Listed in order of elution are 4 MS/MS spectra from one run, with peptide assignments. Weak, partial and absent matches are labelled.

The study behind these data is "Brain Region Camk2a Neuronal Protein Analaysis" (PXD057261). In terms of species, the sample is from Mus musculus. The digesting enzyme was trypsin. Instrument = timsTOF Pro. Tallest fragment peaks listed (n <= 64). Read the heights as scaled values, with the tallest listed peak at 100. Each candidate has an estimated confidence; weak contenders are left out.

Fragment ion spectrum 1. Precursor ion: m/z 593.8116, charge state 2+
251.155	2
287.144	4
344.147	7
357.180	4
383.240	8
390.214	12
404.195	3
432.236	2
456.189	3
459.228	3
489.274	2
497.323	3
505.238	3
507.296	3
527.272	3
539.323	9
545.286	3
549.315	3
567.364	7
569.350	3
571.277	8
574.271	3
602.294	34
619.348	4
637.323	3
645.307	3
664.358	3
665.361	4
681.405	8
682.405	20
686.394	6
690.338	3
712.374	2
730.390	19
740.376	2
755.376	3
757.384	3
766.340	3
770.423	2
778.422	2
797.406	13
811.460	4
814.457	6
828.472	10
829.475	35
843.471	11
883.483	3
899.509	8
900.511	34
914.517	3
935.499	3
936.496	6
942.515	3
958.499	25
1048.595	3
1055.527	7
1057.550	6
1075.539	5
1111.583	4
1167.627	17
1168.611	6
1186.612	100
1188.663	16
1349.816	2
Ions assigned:
mz,ion
390.214,y3 +WGK
505.238,y4 +D
602.294,y5 +P
730.390,y6 +K
843.471,y7 +L
958.499,y8 +D
344.147,b3 +(+27.99)-TVD
797.406,b7
712.374,y6-H2O
1186.612,precursor
456.189,internal-PDWG
Call: (+27.99)-TVDLKPDWGK
Certainty: high
Also possible: nothing close

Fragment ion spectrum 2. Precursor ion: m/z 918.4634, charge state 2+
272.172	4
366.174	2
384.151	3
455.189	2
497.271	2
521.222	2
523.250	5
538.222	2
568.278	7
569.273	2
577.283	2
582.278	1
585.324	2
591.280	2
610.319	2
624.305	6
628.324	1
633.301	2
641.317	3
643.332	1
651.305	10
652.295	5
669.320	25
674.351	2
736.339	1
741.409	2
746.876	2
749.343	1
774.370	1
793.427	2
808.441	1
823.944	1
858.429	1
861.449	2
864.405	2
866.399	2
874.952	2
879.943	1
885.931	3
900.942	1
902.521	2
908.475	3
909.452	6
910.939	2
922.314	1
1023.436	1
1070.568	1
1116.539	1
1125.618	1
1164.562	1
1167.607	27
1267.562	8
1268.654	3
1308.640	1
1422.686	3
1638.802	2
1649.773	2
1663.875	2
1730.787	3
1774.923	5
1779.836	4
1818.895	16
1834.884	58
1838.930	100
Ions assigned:
mz,ion
674.351,y5
1167.607,y10
1268.654,y11 +T
1663.875,y15
384.151,b4
455.189,b5 +A
568.278,b6 +L
669.320,b7 +T
858.429,y7-H2O
651.305,b7-H2O
652.295,b7-NH3
749.343,b8-NH3
909.452,precursor-H2O++
497.271,internal-PNALT
Call: DGPNALTPPPTTPEW(+15.99)VK
Certainty: very low
Also possible: DGPNALTPPPTTP(+15.99)EWVK (very low)
Positional isomers that this scan does not fully resolve.

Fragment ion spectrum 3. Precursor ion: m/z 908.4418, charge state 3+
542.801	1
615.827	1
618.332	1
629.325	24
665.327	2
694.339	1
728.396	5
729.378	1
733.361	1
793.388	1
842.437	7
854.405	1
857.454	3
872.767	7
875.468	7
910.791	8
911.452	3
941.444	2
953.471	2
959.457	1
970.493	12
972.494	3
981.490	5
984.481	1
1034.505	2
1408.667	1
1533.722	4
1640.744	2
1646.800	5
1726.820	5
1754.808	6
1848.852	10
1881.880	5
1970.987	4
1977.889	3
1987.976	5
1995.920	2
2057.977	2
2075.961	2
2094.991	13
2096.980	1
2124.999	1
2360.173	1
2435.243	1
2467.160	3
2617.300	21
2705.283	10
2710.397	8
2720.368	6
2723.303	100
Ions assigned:
mz,ion
629.325,y5
728.396,y6 +V
842.437,y7 +N
970.493,y8 +Q
615.827,y10++ +FI
1848.852,y15
665.327,b5
875.468,b7 +PI
1640.744,b13
1881.880,b15 +IQ
941.444,b15++
1995.920,b16 +N
2094.991,b17 +V
953.471,y8-NH3
857.454,b7-H2O
1977.889,b16-H2O
2723.303,precursor
618.332,internal-PYFPI
Call: EKPYFPIP(+15.99)EDC(+57.02)TFIQNVPLEDR
Certainty: very low
Also possible: nothing close

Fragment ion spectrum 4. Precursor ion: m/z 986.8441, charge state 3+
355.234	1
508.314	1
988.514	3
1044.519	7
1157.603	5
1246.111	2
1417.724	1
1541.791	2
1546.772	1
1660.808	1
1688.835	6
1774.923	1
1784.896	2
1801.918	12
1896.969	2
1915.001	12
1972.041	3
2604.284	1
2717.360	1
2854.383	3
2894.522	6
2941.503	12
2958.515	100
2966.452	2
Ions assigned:
mz,ion
508.314,y4
1044.519,y10
1157.603,y11 +I
1246.111,y22++
2604.284,y23 +I
2717.360,y24 +L
355.234,b3 +IQL
1688.835,b14
1801.918,b15 +I
1915.001,b16 +I
1972.041,b17 +G
1784.896,b15-NH3
2958.515,precursor
Call: IQLINNM(+31.99)LDKVNEMIIGGGM(+15.99)AFTFLK
Certainty: very low
Also possible: IQLINNMLDKVNEM(+31.99)IIGGGM(+15.99)AFTFLK (very low)
Positional isomers that this scan does not fully resolve.